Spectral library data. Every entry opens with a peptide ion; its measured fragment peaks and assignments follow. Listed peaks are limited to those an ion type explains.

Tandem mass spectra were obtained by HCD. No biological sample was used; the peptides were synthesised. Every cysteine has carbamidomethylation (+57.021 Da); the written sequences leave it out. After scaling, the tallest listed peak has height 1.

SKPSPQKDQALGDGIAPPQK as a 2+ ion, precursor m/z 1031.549
[129.101,0.047] y1-18
[216.133,0.035] b2
[226.117,0.072] internal-PQ
[258.145,0.036] y2-17
[323.171,0.056] internal-PPQ
[354.212,0.054] y3-18
[372.224,0.165] y3
[410.201,0.030] internal-PSPQ
[451.266,0.043] y4-18
[452.257,0.040] y4-17
[469.277,1.000] y4
[538.299,0.033] internal-PSPQK
[540.308,0.120] y5
[710.421,0.111] y7
[753.411,0.036] b7
[831.951,0.129] y16^2
[868.456,0.036] b8
[875.471,0.032] y17^2
[882.470,0.060] y9
[915.486,0.083] y18-17^2
[923.983,0.225] y18^2
[1022.545,0.029] parent-18^2
[1023.041,0.058] parent-17^2
[1180.653,0.050] b11
[1194.636,0.092] y12
[1309.672,0.044] y13
[1310.680,0.047] y13 iso1
[1352.687,0.083] b13
[1522.761,0.054] b15
[1593.833,0.248] b16
Confidence in the match: 99%

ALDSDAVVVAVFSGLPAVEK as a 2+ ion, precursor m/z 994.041
[258.144,0.073] y2-18
[268.165,0.072] internal-GLP
[274.102,0.074] internal-SDA
[276.155,0.091] y2
[300.155,0.061] b3
[373.173,0.090] internal-SDAV
[375.224,0.088] y3
[389.130,0.100] internal-DSDA
[397.209,0.096] internal-PAVE
[484.205,0.074] b5-18
[502.213,0.087] b5
[525.304,0.065] y5-18
[543.314,1.000] y5
[555.235,0.059] b6-18
[573.248,0.182] b6
[656.396,0.065] y6
[672.317,0.268] b7
[713.421,0.182] y7
[771.389,0.169] b8
[800.449,0.179] y8
[870.453,0.069] b9
[941.498,0.088] b10
[947.520,0.305] y9
[1046.588,0.212] y10
[1117.628,0.321] y11
[1216.695,0.339] y12
[1315.761,0.289] y13
[1414.832,0.085] y14
Confidence in the match: 99%